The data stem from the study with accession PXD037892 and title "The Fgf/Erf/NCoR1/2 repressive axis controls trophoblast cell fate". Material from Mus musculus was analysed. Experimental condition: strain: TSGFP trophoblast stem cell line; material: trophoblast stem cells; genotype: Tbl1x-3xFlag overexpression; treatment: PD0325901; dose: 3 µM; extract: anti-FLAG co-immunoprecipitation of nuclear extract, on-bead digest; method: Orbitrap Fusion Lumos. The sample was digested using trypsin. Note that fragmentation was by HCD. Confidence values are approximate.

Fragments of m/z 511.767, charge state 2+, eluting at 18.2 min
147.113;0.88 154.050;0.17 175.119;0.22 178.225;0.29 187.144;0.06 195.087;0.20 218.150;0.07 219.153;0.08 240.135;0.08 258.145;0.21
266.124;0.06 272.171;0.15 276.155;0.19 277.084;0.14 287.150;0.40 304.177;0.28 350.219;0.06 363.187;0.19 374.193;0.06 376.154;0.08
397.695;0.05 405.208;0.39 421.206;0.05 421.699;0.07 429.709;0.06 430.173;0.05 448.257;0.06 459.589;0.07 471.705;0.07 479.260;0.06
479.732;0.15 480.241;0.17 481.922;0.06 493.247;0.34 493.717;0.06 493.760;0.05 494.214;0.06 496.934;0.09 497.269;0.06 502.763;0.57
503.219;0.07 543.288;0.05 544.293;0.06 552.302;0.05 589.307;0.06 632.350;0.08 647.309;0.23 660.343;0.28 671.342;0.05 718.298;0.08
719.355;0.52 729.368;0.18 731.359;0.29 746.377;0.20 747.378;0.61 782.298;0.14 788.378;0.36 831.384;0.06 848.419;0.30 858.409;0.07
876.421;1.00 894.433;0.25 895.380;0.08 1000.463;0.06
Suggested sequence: FRPSTASEK (0.98)
Modified residues: none
Chemical formula: C44H71N13O15
Monoisotopic mass: 1021.5193 Da
Bonds covered: 5 of 8
Source protein: Protein SPT2 homolog (Spty2d1, Q68FG3)
Protein's organism: Mus musculus
Precursor neutral mass: 1021.519 Da
Residues whose order the peaks leave open: F1-R2, P3-T5
Assignments: 876.421 is b8, 147.113 is y1, 747.378 is b7, 502.763 is p-18^2, 719.355 is y7, 287.150 is b2-17, 304.177 is b2, 660.343 is b6, 258.145 is y2-18, 276.155 is y2, 363.187 is y3, 729.368 is b7-18, 632.350 is a6, 858.409 is b8-18, 429.709 is b8-18^2, 589.307 is b5, 374.193 is b7^2